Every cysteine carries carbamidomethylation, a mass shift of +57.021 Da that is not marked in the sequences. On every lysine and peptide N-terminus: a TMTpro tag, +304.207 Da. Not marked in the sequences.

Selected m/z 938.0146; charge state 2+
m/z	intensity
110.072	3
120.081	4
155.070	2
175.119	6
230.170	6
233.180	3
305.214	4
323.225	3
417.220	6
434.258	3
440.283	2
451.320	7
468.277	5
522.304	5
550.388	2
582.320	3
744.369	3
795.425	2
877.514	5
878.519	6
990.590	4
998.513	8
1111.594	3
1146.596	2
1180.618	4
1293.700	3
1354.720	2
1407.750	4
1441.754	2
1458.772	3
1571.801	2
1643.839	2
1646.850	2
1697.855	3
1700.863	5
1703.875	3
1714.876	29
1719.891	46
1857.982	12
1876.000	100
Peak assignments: 175.119 y1, 522.304 y4, 877.514 y7, 1180.618 y10, 1293.700 y11, 1407.750 y12, 468.277 b1, 582.320 b2, 998.513 b6, 1111.594 b7, 440.283 a1, 120.081 Imm-F, 305.214 tag ion
Possible identities:
  YNLTSDIIESIFR: confident
Modified residues: only the fixed ones | Monoisotopic mass: 1874.0110 Da | Source protein: General transcription factor IIH subunit 1 (GTF2H1, A0A9F2R3Q0) | Location: 185-197 | Neutral mass: 1874.015 Da

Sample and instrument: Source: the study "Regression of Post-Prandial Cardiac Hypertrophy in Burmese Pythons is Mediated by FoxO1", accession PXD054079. Biological source: Python bivittatus. The sample: material: heart ventricle tissue; mixed: pooled feeding timepoints (TMT multiplex). Cleavage enzyme: trypsin. The instrument in this experiment was Q Exactive HF-X. The peak lists were processed by MaxQuant, which moves fragments of known charge to their 1+ m/z.